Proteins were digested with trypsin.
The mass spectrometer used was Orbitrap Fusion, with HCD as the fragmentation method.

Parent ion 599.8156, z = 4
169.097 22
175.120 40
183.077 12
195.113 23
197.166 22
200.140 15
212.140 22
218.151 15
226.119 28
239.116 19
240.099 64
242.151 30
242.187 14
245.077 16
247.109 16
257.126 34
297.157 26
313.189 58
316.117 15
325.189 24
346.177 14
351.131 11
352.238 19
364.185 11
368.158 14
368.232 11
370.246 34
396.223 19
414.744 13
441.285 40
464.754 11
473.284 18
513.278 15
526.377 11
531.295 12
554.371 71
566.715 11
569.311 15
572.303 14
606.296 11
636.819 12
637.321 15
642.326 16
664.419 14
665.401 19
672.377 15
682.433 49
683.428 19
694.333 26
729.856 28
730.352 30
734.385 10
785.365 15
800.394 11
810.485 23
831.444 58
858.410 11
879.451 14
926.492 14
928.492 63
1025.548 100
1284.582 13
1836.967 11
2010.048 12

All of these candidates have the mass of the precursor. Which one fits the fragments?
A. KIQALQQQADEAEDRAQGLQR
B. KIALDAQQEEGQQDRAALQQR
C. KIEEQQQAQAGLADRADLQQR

Candidate A: KIQALQQQADEAEDRAQGLQR. Matched ions (b and y): 14 for A, 2 for B and 3 for C.

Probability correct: 0.99
Peak labels: y1 +R 175.120, y4 +GLQ 473.284, y6 +AQ 672.377, y7^2 +R 414.744, y10^2 +AED 572.303, y11^2 +E 636.819, y12^2 +D 694.333, y13^2 +A 729.856, b2 +KI 242.187, b3 +Q 370.246, b4 +A 441.285, b5 +L 554.371, b6 +Q 682.433, b7 +Q 810.485, y8-NH3 926.492, y14-NH3^2 785.365, b3-H2O 352.238, b4-H2O^2 212.140, b6-H2O 664.419, b6-NH3 665.401, a5 526.377, AQG internal 257.126, IQA internal 313.189, ADE internal 316.117, y11^2 M+1 637.321, y13^2 M+1 730.352